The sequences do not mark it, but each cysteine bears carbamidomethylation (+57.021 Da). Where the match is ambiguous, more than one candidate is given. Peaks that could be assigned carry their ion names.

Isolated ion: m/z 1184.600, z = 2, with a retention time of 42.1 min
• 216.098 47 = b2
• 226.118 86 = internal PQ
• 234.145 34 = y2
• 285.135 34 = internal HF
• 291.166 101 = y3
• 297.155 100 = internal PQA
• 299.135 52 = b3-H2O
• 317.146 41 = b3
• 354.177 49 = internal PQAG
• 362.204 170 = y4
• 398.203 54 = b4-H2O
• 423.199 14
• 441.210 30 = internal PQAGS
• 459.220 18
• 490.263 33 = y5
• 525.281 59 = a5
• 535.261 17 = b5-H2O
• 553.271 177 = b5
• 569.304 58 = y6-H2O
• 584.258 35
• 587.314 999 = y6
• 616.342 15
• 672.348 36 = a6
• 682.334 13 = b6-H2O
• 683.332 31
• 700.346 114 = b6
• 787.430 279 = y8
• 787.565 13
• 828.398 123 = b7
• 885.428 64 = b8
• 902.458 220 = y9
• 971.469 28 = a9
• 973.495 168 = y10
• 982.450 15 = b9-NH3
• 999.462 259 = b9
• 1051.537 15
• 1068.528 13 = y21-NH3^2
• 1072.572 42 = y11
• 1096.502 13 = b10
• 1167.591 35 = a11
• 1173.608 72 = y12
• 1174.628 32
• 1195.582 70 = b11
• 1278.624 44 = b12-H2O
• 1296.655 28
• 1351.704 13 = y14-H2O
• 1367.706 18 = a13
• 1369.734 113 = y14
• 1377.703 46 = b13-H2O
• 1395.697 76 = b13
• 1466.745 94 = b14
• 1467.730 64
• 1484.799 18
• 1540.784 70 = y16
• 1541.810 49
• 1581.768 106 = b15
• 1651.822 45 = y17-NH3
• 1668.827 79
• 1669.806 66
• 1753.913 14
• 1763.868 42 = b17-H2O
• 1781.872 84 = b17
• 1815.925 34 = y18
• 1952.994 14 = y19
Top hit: SQTVHFQGNPVTVAN[Deamidated]SIPQAGSK
Estimated confidence: 0.99
Modified residues: deamidation on N15; Elemental formula: C102H162N30O35; Calculated monoisotopic mass: 2367.1819 Da; Protein: Thiol peroxidase (tpx, P0A864); Organism: Escherichia coli; Stretches of unproven order: S1-Q2, S16-I17, S22-K23

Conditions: The sample analysed here came from Escherichia coli. Sample details: run type: fraction series; material: cells; pool: peptides of all growth temperatures (37°C and 42°C); extract: high pH reversed-phase peptide fraction. Proteins were cut into peptides with trypsin. Mass spectrometer used: Q Exactive.